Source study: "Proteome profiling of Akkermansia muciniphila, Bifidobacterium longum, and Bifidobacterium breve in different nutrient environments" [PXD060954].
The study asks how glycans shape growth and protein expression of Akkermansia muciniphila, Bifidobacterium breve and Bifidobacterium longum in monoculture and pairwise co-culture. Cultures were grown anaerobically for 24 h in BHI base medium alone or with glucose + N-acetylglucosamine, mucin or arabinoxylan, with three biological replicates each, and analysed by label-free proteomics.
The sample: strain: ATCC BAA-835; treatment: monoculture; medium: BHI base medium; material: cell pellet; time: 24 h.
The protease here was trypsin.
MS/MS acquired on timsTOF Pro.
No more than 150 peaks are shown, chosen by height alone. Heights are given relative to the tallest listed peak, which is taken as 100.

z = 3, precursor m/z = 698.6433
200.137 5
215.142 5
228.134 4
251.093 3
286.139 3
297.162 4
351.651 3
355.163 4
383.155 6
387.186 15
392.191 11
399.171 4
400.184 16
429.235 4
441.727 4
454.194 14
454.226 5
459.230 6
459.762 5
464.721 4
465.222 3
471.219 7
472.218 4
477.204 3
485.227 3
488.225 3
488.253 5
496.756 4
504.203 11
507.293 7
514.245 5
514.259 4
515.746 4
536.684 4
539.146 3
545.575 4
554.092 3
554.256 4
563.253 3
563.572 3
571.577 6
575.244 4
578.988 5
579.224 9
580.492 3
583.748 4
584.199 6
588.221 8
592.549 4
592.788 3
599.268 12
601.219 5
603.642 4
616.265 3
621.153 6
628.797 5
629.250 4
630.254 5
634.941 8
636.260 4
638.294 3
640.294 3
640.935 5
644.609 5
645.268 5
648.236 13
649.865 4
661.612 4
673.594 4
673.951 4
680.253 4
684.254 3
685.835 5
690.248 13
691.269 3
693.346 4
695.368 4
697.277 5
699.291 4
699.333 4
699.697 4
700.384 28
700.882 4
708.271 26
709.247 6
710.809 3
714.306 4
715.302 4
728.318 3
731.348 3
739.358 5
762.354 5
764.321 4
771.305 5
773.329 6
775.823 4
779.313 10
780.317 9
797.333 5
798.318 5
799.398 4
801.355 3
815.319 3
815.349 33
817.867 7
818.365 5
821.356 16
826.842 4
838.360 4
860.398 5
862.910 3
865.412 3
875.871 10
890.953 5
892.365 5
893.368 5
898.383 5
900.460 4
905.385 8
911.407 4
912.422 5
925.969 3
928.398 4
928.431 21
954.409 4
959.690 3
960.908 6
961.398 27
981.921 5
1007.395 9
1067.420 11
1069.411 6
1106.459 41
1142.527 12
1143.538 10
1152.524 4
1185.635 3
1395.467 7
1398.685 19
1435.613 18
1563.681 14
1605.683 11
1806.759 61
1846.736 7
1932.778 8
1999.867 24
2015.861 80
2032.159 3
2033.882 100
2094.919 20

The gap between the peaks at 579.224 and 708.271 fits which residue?
The match is glutamate (E): gap 129.047, residue mass 129.043.

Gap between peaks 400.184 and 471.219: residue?
That is a gap of 71.035, so it matches alanine (A) (residue mass 71.037).

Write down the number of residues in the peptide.
Residue count: 18.

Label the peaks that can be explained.
b8 (815.349); y5 (708.271); b9 (928.431); b4 (400.184); y6 (821.356); b5-NH3 (454.194); y5-H2O (690.248); b11 (1142.527); b6 (599.268); y13-H2O (1605.683); y8 (1067.420); b11 M+1 (1143.538); y4 (579.224); y15++ (905.385); b5 (471.219); internal IVDM (459.230); b4-NH3 (383.155); b8-H2O (797.333); a2 (200.137); b8-NH3 (798.318); y17-H2O++ (981.921); b7 (714.306); b2 (228.134); b7 M+1 (715.302); b5 M+1 (472.218); y9++ (583.748); b9-NH3 (911.407); internal DTIV (429.235); y10++ (640.294)

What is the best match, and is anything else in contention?
LNGDAQDTIVDMLEN(deam)C(cam)ER (0.95)

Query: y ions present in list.
y4, y5, y6, y8, y9, y10 and y15.